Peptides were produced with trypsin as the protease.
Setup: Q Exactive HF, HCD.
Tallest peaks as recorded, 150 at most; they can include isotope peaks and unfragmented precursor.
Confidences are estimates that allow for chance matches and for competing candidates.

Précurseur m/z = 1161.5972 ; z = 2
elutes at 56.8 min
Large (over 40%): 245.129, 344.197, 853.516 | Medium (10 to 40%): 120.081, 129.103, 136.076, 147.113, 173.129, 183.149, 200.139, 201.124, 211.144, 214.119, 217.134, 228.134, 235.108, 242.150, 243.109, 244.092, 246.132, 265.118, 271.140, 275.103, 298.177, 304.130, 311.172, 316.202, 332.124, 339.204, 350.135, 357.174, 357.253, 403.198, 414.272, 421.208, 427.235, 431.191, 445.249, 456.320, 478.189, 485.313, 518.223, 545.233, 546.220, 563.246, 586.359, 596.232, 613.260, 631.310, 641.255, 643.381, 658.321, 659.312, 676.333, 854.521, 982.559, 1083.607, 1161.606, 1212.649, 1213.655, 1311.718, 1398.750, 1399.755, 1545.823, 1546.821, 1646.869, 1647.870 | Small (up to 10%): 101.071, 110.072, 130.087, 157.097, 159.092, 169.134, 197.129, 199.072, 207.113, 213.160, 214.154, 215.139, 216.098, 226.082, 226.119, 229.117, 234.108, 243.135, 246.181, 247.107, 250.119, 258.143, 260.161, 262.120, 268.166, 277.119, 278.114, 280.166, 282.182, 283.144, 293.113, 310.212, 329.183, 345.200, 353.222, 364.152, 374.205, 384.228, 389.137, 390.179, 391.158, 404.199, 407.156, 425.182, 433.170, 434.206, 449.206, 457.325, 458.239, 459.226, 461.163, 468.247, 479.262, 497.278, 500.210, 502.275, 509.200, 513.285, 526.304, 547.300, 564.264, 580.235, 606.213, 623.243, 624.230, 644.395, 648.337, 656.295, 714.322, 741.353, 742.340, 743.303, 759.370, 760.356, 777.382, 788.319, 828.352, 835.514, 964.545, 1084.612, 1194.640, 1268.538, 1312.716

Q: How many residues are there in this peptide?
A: Number of residues: 22.

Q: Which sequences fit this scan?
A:
  EYGVNITFSVETEPLGTAGPLK (confidence 99%)

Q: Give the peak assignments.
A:
* 853.52 = y(9)
* 414.27 = y(4)
* 1398.75 = y(14)
* 1212.65 = y(12)
* 643.38 = y(7)
* 350.14 = b(3)
* 271.14 = internal GVN
* 129.10 = y(1)-H2O
* 658.32 = b(6)-H2O
* 431.19 = b(4)-H2O
* 1083.61 = y(11)
* 275.10 = b(2)-H2O
* 485.31 = y(5)
* 1646.87 = y(16)
* 120.08 = immonium F
* 854.52 = y(9) 13C
* 1161.61 = precursor^2+
* 211.14 = internal PL
* 136.08 = immonium Y
* 183.15 = internal PL-CO
* 228.13 = internal NI
* 1545.82 = y(15)
* 545.23 = b(5)-H2O
* 1399.76 = y(14) 13C
* 201.12 = internal VE-CO
* 200.14 = internal NI-CO
* 339.20 = internal AGPL
* 1647.87 = y(16) 13C
* 1311.72 = y(13)
* 546.22 = b(5)-NH3
* 1213.66 = y(12) 13C
* 982.56 = y(10)
* 586.36 = y(6)
* 235.11 = internal FS
* 421.21 = a(4)
* 311.17 = internal NIT-H2O
* 265.12 = a(2)
* 563.25 = b(5)
* 147.11 = y(1)
* 214.12 = internal VN
* 676.33 = b(6)
* 659.31 = b(6)-NH3
* 1546.82 = y(15) 13C
* 357.25 = y(3)
* 332.12 = b(3)-H2O
* 760.36 = b(7)-NH3
* 197.13 = internal IT-H2O
* 207.11 = internal FS-CO
* 759.37 = b(7)-H2O
* 329.18 = internal NIT
* 434.21 = internal YGVN
* 157.10 = internal GV
* 1194.64 = y(12)-H2O
* 1084.61 = y(11) 13C
* 648.34 = a(6)
* 293.11 = b(2)
* 1312.72 = y(13) 13C
* 449.21 = b(4)
* 384.23 = internal GVNI
* 268.17 = internal PLG
* 215.14 = internal IT
* 835.51 = y(9)-H2O
* 777.38 = b(7)
* 964.55 = y(10)-H2O
* 229.12 = internal VE
* 130.09 = y(1)-NH3
* 226.12 = internal AGP

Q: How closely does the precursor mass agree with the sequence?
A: Error +0.3 ppm vs. calculated m/z 1161.5968.